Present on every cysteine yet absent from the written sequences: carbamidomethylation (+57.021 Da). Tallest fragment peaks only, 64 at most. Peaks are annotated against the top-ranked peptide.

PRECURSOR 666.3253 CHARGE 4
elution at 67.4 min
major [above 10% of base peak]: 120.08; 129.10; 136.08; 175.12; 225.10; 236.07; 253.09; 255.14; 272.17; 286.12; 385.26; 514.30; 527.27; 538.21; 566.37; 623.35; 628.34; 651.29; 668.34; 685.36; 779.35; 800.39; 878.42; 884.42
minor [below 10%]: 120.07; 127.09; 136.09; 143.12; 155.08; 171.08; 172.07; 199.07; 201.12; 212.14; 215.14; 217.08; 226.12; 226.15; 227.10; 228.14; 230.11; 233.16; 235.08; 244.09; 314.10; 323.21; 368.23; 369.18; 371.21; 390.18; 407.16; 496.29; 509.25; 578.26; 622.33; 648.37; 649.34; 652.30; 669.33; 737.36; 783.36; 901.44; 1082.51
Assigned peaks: {"y1": 175.12, "y2": 272.17, "y3": 385.26, "y4": 514.30, "y5": 628.34, "y6": 685.36, "y7": 800.39, "y8": 901.44, "b2": 253.09, "b4": 407.16, "b5": 538.21, "b6": 651.29, "b7": 779.35, "b7++": 390.18, "b8": 878.42, "y2-NH3": 255.14, "y3-NH3": 368.23, "y4-H2O": 496.29, "y6-NH3": 668.34, "y7-NH3": 783.36, "y8-NH3": 884.42, "b2-H2O": 235.08, "a2": 225.10, "int(PG-CO)": 127.09, "int(PG)": 155.08, "int(GN)": 172.07, "int(DT-H2O)": 199.07, "int(DT)": 217.08, "int(QV)": 228.14, "int(NE)": 244.09, "int(PGM)": 286.12, "int(PGMIQ)": 527.27, "immonium F": 120.08}
Best match: DHPGMIQVFLGHSGGLDTDGNELPR (confidence 0.99)
Calculated monoisotopic mass: 2661.2605 Da
Mass error: +4.3 ppm
Matched intensity: 77%
Precursor neutral mass: 2661.272 Da

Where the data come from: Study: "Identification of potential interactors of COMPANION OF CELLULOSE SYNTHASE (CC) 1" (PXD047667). The specimen is from Arabidopsis thaliana. Experimental condition: material: seedlings; time: 10 days growth; medium: liquid half-strength Murashige and Skoog with 1% sucrose; extract: microsomal fraction, anti-GFP immunoprecipitation. Peptides were produced with trypsin as the protease. Fragmentation by HCD; spectra measured on Q Exactive HF.